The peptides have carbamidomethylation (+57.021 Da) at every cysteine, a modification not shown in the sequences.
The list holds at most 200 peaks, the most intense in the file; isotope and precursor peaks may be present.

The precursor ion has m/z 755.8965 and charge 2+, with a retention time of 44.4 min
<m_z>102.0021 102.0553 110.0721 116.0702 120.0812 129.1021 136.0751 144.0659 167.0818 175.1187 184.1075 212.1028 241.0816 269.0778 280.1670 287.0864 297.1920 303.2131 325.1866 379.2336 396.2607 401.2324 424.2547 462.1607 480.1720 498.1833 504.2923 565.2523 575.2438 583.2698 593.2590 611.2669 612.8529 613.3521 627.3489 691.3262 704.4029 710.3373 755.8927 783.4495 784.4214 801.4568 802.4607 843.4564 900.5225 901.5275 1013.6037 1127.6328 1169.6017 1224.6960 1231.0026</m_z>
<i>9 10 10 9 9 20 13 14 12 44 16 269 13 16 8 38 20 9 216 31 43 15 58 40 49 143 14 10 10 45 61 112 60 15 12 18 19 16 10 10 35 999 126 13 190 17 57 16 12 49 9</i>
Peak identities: immonium E (102.0553) | a1 (144.0659) | y1 (175.1187) | internal-PN-CO (184.1075) | internal-PN (212.1028) | b2-H2O (269.0778) | b2 (287.0864) | y2 (303.2131) | internal-PNL (325.1866) | y7++ (401.2324) | internal-PNLV (424.2547) | b4-H2O (480.1720) | b4 (498.1833) | y4 (504.2923) | a5 (583.2698) | b5-H2O (593.2590) | b5 (611.2669) | y11++ (612.8529) | y11++ iso1 (613.3521) | internal-PSISNK (627.3489) | y6 (704.4029) | b6 (710.3373) | p++ (755.8927) | y7-H2O (783.4495) | y7-NH3 (784.4214) | y7 (801.4568) | y7 iso1 (802.4607) | y8 (900.5225) | y8 iso1 (901.5275) | y9 (1013.6037) | y11 (1224.6960)
Top candidate: (+42.01)-EDPNLVPSISNKR
Confidence: more likely than not
Measured neutral mass: 1509.778 Da

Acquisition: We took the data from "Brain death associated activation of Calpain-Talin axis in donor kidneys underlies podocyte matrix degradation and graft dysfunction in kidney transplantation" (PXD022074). Biological source: Homo sapiens. The sample: run type: fraction series; material: kidney cortex biopsy, pooled; fraction: gel slice 23. Protein cleavage by trypsin. Acquisition was done on Q Exactive HF.